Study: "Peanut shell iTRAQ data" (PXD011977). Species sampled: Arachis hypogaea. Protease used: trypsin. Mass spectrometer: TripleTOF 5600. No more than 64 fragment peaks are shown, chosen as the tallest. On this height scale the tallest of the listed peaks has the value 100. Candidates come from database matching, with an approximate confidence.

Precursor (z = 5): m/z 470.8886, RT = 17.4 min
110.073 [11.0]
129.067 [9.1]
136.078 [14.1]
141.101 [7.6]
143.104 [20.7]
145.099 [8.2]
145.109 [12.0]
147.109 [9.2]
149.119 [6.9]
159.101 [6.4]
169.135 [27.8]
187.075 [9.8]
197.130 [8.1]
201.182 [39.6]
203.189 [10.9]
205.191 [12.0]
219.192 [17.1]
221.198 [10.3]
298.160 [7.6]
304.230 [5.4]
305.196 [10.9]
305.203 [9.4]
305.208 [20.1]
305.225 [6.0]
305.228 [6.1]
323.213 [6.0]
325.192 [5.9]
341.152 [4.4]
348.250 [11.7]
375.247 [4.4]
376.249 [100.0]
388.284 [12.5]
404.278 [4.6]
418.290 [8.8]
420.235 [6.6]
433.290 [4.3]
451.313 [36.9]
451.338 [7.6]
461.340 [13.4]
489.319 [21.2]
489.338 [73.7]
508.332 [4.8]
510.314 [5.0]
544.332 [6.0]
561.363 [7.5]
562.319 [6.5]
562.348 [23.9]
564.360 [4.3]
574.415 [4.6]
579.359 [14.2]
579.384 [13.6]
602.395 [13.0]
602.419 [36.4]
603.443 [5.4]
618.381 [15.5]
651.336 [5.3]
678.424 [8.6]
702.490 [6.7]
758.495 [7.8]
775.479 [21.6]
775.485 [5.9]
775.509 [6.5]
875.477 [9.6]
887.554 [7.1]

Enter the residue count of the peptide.
The peptide is 14 residues long.

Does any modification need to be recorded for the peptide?
Yes. Present: an iTRAQ 8-plex tag on the N-terminus, an iTRAQ 8-plex tag on K10 and an iTRAQ 8-plex tag on K14.

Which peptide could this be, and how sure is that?
1. [iTRAQ8plex]-AILVGEAGQK[iTRAQ8plex]PVQK[iTRAQ8plex] (0.99)

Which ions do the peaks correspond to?
348.250 → a1
376.249 → b1
451.313 → y1
461.340 → a2
489.338 → b2
562.348 → y2-NH3
574.415 → a3
579.384 → y2
602.419 → b3
758.495 → b5
775.509 → y4
887.554 → b6

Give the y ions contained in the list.
y1, y2 and y4.

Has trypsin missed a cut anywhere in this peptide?
Missed cleavages: none.